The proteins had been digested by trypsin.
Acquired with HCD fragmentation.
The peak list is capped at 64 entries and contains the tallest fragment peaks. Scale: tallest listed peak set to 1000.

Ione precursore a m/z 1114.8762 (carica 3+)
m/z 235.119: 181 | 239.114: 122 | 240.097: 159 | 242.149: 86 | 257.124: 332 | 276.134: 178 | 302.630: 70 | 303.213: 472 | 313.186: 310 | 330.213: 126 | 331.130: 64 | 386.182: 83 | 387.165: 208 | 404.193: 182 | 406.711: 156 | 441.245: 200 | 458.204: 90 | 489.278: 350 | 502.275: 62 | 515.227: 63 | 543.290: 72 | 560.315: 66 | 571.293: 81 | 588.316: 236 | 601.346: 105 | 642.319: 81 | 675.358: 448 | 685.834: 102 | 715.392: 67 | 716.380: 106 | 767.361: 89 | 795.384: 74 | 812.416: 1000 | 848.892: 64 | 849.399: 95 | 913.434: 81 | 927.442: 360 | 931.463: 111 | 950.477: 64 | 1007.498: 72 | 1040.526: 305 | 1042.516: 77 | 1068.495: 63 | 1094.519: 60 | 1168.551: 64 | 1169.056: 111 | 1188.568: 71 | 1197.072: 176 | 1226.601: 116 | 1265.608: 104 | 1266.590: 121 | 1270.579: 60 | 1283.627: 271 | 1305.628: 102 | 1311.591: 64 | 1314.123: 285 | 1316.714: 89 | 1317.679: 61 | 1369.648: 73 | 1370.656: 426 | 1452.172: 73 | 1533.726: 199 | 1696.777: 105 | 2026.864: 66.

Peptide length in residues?
Its length is 28 residues.

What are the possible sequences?
#1 ALQQFQPHGPLVNSEYYSGWLDHWGEKR | near certain, 99%

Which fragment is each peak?
internal PH at 235.119 | internal LQ at 242.149 | internal QQ at 257.124 | internal QF at 276.134 | y2 at 303.213 | b3 at 313.186 | internal QQF at 404.193 | y6++ at 406.711 | b4 at 441.245 | y4 at 489.278 | internal PHGPL at 502.275 | a5 at 560.315 | b5-NH3 at 571.293 | b5 at 588.316 | internal PHGPLV at 601.346 | y10++ at 642.319 | y5 at 675.358 | y11++ at 685.834 | b6 at 716.380 | y12++ at 767.361 | y6-NH3 at 795.384 | y6 at 812.416 | y13++ at 848.892 | y13++ M+1 at 849.399 | y14++ at 913.434 | y7 at 927.442 | b8 at 950.477 | b9 at 1007.498 | y8 at 1040.526 | y19++ at 1168.551 | y19++ M+1 at 1169.056 | y20-NH3++ at 1188.568 | y20++ at 1197.072 | y9 at 1226.601 | y21++ at 1265.608 | y10-NH3 at 1266.590 | y10 at 1283.627 | y22-NH3++ at 1305.628 | y22++ at 1314.123 | b12 at 1316.714 | y23-NH3++ at 1369.648 | y11 at 1370.656 | y12 at 1533.726 | y13 at 1696.777 | y16 at 2026.864

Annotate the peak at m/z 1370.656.
At m/z 1370.656: y11, corresponding to the last 11 residues (SGWLDHWGEKR), charge 1+.